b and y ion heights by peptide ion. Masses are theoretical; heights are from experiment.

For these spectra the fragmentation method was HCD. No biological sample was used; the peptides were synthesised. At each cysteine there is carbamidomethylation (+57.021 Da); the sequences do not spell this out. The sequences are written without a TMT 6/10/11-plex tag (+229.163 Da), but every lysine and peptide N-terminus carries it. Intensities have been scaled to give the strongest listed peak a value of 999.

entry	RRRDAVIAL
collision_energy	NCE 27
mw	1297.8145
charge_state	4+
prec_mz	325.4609
# m/z,RA,ion
132.102,330,y1
203.139,60,y2
233.496,40,b3^3+
271.690,30,b2^2+
271.838,100,b4^3+
295.517,569,b5^3+
328.540,999,b6^3+
349.740,100,b3^2+
366.235,599,b7^3+
389.914,400,b8^3+
407.254,50,b4^2+
442.772,150,b5^2+
492.307,529,b6^2+
548.849,290,b7^2+
//

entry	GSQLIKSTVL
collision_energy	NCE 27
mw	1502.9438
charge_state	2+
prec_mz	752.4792
# m/z,RA,ion
287.192,30,b1
374.224,30,b2
502.282,40,b3
543.358,180,b6^2+
586.874,100,b7^2+
615.366,70,b4
637.398,360,b8^2+
686.932,999,b9^2+
728.450,100,b5
776.508,100,y5
889.592,50,y6
1002.676,20,y7
1130.735,20,y8
1217.767,20,y9
//

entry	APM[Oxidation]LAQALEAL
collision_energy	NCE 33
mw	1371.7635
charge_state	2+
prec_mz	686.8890
# m/z,RA,ion
132.102,352,y1
203.139,352,y2
301.207,176,b1
332.182,59,y3
545.295,529,b3
658.380,646,b4
729.417,999,b5
857.475,646,b6
928.512,999,b7
1041.596,235,b8
1170.639,118,b9
//

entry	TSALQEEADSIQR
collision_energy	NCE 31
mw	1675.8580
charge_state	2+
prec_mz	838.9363
# m/z,RA,ion
175.119,210,y1
303.178,40,y2
331.218,210,b1
416.262,20,y3
418.250,110,b2
489.287,180,b3
503.294,999,y4
602.371,230,b4
618.321,40,y5
689.358,160,y6
730.430,190,b5
818.400,150,y7
859.472,220,b6
947.443,100,y8
988.515,180,b7
1059.552,80,b8
1075.501,140,y9
1174.579,649,b9
1188.585,100,y10
1259.623,80,y11
1261.611,100,b10
1346.655,220,y12
1374.695,80,b11
1502.754,90,b12
//

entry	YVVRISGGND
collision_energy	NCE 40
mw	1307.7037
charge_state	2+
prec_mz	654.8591
# m/z,RA,ion
134.045,43,y1
248.088,183,y2
305.109,43,y3
362.131,54,y4
393.234,719,b1
430.781,32,b5^2+
449.163,75,y5
474.297,54,b6^2+
492.302,999,b2
502.808,43,b7^2+
531.319,97,b8^2+
562.247,64,y6
588.340,387,b9^2+
591.370,569,b3
718.348,97,y7
817.416,150,y8
916.485,236,y9
//